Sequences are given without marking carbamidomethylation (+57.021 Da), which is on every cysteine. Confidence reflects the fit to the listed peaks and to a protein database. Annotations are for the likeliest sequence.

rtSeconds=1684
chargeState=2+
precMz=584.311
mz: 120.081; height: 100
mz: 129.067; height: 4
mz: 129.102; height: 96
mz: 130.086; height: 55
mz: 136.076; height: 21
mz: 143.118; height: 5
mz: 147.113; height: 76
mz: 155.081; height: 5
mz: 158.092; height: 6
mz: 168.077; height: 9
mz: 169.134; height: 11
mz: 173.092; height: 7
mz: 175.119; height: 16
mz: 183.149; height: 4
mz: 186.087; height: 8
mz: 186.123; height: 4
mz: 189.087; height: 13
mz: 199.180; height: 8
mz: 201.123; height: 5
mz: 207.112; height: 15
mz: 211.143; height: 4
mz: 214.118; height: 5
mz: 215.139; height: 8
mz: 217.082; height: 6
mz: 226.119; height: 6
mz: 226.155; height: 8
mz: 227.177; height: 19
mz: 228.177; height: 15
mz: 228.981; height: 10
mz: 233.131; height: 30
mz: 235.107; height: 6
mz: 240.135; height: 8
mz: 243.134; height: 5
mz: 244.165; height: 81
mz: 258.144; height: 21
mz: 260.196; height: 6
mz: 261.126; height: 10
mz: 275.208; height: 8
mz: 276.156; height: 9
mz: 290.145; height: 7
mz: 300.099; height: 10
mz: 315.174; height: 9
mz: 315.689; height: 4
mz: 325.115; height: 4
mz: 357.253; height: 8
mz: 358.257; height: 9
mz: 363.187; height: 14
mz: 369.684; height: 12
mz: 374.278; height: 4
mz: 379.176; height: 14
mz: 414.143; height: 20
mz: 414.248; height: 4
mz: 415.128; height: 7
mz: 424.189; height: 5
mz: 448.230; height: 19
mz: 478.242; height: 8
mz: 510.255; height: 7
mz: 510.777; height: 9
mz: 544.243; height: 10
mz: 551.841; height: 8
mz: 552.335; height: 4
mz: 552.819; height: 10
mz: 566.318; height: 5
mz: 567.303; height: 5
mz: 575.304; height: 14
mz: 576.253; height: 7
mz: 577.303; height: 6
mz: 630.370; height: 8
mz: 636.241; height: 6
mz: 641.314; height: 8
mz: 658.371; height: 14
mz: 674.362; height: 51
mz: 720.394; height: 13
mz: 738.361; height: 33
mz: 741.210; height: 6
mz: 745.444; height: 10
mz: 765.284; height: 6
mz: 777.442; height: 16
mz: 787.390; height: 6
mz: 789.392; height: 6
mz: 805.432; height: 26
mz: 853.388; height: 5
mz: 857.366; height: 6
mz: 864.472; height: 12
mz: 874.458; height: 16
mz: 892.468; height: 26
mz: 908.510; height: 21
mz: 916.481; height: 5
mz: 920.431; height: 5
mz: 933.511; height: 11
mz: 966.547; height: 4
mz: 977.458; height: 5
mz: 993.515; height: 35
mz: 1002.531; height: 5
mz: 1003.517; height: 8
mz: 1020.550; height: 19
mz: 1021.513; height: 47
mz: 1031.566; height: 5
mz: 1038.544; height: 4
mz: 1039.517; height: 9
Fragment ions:
147.113	y1 +K
276.156	y2 +E
363.187	y3 +S
510.255	y4 +F
720.394	y6 +PL
933.511	y8 +GR
1020.550	y9 +S
510.777	y9^2
235.107	b2 +FS
448.230	b4 +GR
658.371	b6 +PL
805.432	b7 +F
892.468	b8 +S
1021.513	b9 +E
129.102	y1-H2O
130.086	y1-NH3
258.144	y2-H2O
916.481	y8-NH3
1002.531	y9-H2O
874.458	b8-H2O
207.112	a2
630.370	a6
777.442	a7
864.472	a8
993.515	a9
575.304	p-H2O^2
120.081	imm(F)
Possible peptides:
#1 FSGRPLFSEK, 99%
PTMs: none
Chemical formula: C54H82N14O15
Theoretical neutral mass: 1166.6084 Da
Intensity explained: 48%
Cleavages seen: 7 of 9
Measured neutral mass: 1166.607 Da

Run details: Sample details: organism: Metallosphaera javensis and Candidatus Micrarchaeota ARM-1; material: whole cells; treatment: co-culture with symbiont ARM-1. The digestion used trypsin. Tandem mass spectra were obtained on Orbitrap Exploris 480 by means of HCD fragmentation.